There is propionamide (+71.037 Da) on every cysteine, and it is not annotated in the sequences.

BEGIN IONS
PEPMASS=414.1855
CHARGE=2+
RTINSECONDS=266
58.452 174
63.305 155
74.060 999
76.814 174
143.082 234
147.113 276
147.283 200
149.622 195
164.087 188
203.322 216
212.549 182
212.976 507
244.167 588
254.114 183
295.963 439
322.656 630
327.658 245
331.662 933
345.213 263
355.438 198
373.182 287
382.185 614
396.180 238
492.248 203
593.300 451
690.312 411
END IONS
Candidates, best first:
#1 M(+15.99)STM(+15.99)TPK 99%
Modifications: oxidation on M1 and oxidation on M4
Theoretical neutral mass: 826.3565 Da
Precursor mass error: -0.0 ppm
Share of listed intensity explained: 47%
Organism: Bos taurus
Fragment matches: 147.113 = y1 | 244.167 = y2 | 345.213 = y3 | 492.248 = y4 | 593.300 = y5 | 331.662 = y6-18^2 | 382.185 = precursor-64^2 | 74.060 = imm. T

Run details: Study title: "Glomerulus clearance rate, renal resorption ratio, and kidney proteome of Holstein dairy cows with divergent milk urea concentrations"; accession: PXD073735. Species: Bos taurus. Sample conditions: strain: German Holstein; material: kidney cortex and medulla; medium: total mixed ration, 15% crude protein. Digested with trypsin. Data were collected on Q Exactive HF.